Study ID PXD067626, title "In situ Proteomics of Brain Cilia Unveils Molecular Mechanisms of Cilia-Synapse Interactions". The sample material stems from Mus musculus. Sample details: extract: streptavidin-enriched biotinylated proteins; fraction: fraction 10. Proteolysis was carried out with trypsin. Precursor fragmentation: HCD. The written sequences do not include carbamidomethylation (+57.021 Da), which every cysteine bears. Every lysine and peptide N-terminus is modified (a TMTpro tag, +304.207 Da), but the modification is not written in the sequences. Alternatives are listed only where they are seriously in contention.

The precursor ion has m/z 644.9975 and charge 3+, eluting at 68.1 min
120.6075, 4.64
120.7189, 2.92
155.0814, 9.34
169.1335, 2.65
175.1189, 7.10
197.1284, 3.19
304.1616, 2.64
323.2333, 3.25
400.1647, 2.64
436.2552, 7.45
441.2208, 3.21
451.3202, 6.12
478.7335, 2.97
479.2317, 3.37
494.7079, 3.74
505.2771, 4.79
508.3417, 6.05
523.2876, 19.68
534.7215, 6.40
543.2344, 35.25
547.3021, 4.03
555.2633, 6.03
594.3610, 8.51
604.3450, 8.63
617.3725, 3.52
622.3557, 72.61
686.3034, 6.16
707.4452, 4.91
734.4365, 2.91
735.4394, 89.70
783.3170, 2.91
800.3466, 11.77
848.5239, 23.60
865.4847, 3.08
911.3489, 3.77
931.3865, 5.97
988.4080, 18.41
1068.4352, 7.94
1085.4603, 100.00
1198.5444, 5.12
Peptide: MSVIIPGMNMNHER
Probability correct: 99%
Elemental formula: C75[13C]7H138N22[15N]2O23S3
Monoisotopic mass: 1931.9704 Da
Mass error: +0.1 ppm
Share of listed intensity explained: 90%
Cleavages seen: 13 of 13
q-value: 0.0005
Explained peaks:
120.6075, 4.64 [?]
120.7189, 2.92 [?]
155.0814, 9.34 [internal PG]
169.1335, 2.65 [?]
175.1189, 7.10 [y1]
197.1284, 3.19 [?]
304.1616, 2.64 [y2]
323.2333, 3.25 [?]
400.1647, 2.64 [internal PGMN]
436.2552, 7.45 [b1]
441.2208, 3.21 [y3]
451.3202, 6.12 [?]
478.7335, 2.97 [?]
479.2317, 3.37 [?]
494.7079, 3.74 [y8++]
505.2771, 4.79 [b2-H2O]
508.3417, 6.05 [?]
523.2876, 19.68 [b2]
534.7215, 6.40 [y9-NH3++]
543.2344, 35.25 [y9++]
547.3021, 4.03 [?]
555.2633, 6.03 [y4]
594.3610, 8.51 [a3]
604.3450, 8.63 [b3-H2O]
617.3725, 3.52 [?]
622.3557, 72.61 [b3]
686.3034, 6.16 [y5]
707.4452, 4.91 [a4]
734.4365, 2.91 [?]
735.4394, 89.70 [b4]
783.3170, 2.91 [y6-NH3]
800.3466, 11.77 [y6]
848.5239, 23.60 [b5]
865.4847, 3.08 [?]
911.3489, 3.77 [?]
931.3865, 5.97 [y7]
988.4080, 18.41 [y8]
1068.4352, 7.94 [y9-NH3]
1085.4603, 100.00 [y9]
1198.5444, 5.12 [y10]